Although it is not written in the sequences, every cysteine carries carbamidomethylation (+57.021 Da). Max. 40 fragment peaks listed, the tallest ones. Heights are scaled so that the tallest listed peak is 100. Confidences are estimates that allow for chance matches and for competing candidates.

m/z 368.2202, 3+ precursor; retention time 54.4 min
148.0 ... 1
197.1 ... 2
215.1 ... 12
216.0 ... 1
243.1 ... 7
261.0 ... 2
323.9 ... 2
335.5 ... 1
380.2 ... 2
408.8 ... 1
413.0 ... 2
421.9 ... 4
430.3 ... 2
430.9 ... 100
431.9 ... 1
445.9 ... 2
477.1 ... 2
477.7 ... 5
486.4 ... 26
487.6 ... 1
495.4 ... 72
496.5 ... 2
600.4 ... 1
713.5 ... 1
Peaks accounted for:
215.1: a_2
413.0: b_7-H2O^2+
430.9: y_7^2+
486.4: y_8-H2O^2+
495.4: y_8^2+
ID: LETLRTKLE (confident)
Modifications: none
Formula: C48H87N13O16
Mass error: -0.5 ppm
Cleavages seen: 2 of 8
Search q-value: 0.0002
Protein's organism: Schizosaccharomyces pombe
Measured neutral mass: 1101.639 Da
Order not shown by the fragments: T3-E9

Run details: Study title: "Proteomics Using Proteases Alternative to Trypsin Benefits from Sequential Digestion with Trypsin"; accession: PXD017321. Species of origin: Schizosaccharomyces pombe OY26. The study compares proteases alternative to trypsin (elastase, AspN, GluC, chymotrypsin, proteinase K), alone or in sequential digestion with trypsin, for protein identification and sequence coverage in fission yeast whole cell lysates. The runs deposited here are replicate digests of one lysate with AspN or GluC. Recorded for this sample: strain: oy26; material: whole cell lysate; extract: in-gel digest with GluC. Digestion enzyme: Glu-C. Instrument: LTQ Orbitrap Elite; fragmentation: CID. Fragment m/z values are accurate only to about 0.5.